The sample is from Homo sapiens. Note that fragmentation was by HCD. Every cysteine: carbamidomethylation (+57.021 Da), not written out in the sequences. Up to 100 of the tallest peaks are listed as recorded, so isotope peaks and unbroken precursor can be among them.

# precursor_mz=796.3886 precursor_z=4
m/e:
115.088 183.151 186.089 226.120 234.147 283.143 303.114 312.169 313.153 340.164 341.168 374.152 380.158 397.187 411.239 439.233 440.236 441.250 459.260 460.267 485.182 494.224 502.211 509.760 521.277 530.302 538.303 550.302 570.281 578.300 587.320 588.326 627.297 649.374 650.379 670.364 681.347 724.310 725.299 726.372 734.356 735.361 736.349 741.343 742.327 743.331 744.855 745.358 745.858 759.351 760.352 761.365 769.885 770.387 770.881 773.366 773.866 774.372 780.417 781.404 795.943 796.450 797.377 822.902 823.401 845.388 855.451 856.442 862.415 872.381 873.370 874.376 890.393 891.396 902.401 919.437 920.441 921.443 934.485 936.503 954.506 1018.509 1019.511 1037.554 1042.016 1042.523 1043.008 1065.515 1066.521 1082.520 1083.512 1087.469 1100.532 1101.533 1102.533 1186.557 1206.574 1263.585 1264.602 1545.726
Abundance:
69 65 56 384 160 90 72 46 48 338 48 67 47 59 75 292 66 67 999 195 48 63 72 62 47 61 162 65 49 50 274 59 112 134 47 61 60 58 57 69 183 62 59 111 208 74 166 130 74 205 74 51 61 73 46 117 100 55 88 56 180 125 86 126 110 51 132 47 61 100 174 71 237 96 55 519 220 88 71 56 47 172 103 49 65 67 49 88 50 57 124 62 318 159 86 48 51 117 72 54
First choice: MGNAQTGVMPLPQNVVGPQGGMVGQM[Oxidation]GAPQSK (confident)
Modifications: oxidation on M26
Elemental formula: C132H220N40O43S4
Precursor error: +3.5 ppm
Bond coverage: 19 of 31
Species: Homo sapiens
Stretches of unproven order: M1-N3, T6-V8, P10-L11, P12-V15, P18-Q19, G21-M22, P29-Q30, S31-K32
Peak identities: 459.260 (y4+), 919.437 (y9+), 226.120 (internal PQ), 340.164 (internal PQN), 1100.532 (b11+), 439.233 (internal PQNV), 587.320 (y6+), 890.393 (b9+), 920.441 (y9+ isotope), 742.327 (b8-NH3+), 759.351 (b8+), 460.267 (y4+ isotope), 734.356 (y7+), 873.370 (b9-NH3+), 1018.509 (y10+), 744.855 (y15++), 538.303 (internal PQNVV), 234.147 (y2+), 1101.533 (b11+ isotope), 649.374 (internal PLPQNV), 745.358 (y15++ isotope), 822.902 (y17++), 1083.512 (b11-NH3+), 773.366 (y16++), 1263.585 (y13+), 741.343 (b8-H2O+), 823.401 (y17++ isotope), 1019.511 (y10+ isotope), 773.866 (y16++ isotope), 872.381 (b9-H2O+), 891.396 (b9+ isotope), 283.143 (internal GPQ), 921.443 (y9+ 2nd isotope), 1102.533 (b11+ 2nd isotope), 743.331 (b8-NH3+ isotope), 760.352 (b8+ isotope), 745.858 (y15++ 2nd isotope), 303.114 (b3+), 502.211 (b5+), 874.376 (b9-NH3+ isotope), 441.250 (y4-H2O+), 1042.523 (y21++ isotope), 374.152 (b4+), 440.236 (internal PQNV isotope), 550.302 (internal PLPQN), 1042.016 (y21++), 735.361 (y7+ isotope), 509.760 (y10++), 530.302 (y5+), 862.415 (y8+), 588.326 (y6+ isotope), 736.349 (y15-NH3++), 1082.520 (b11-H2O+), 186.089 (internal NA), 774.372 (y16++ 2nd isotope), 1545.726 (y16+), 845.388 (y8-NH3+), 1206.574 (y12+), 313.153 (internal PQS), 341.168 (internal PQN isotope), 485.182 (b5-NH3+), 650.379 (internal PLPQNV isotope), 954.506 (y10-CH4SO+)